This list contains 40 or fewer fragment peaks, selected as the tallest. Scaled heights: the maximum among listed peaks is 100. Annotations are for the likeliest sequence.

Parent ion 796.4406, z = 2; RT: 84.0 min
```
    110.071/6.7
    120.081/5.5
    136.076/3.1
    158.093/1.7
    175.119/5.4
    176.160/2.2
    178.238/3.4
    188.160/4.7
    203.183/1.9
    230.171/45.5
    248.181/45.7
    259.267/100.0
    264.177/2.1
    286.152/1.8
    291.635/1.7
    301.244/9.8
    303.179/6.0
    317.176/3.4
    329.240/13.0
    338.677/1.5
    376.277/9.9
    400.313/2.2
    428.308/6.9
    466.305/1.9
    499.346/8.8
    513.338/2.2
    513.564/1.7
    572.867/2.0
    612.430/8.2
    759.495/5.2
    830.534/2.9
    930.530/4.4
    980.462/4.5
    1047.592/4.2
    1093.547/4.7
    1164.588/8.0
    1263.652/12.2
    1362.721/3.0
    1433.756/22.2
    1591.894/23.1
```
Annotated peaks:
- y(1) +R, 175.119
- y(2) +Q, 303.179
- y(8), 980.462
- y(9) +L, 1093.547
- y(10) +A, 1164.588
- y(11) +V, 1263.652
- b(1) +(+229.16)-V, 329.240
- b(2) +V, 428.308
- b(3) +A, 499.346
- b(4) +L, 612.430
- b(5) +F, 759.495
- b(6) +A, 830.534
- b(8) +C(+57.02)G, 1047.592
- y(1)-NH3, 158.093
- y(2)-NH3, 286.152
- a(1), 301.244
- a(2), 400.313
- prec, 1591.894
- imm. F, 120.081
- intact tag, 230.171
Peptide call: (+229.16)-VVALFAC(+57.02)GLEQR
P(correct): 0.90
Molecular formula: C68[13C]4H119N18[15N]O19S
Calculated mass: 1590.8755 Da
Precursor error: -5.6 ppm
Share of listed intensity explained: 45%
Bond coverage: 9 of 11
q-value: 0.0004
Protein: DNA topoisomerase 4 subunit A (parC, Q45066)
Location: 746-757
Species: Bacillus subtilis
Observed mass: 1590.867 Da
Order not shown by the fragments: C7-G8, L9-E10

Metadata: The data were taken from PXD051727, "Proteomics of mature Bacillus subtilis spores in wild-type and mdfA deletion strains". The sample is from Bacillus subtilis PY79. Sample details: strain: PY79; material: mature spores; extract: high pH reversed-phase peptide fraction; fraction: 7. Digestion: trypsin. Measured on Orbitrap Fusion.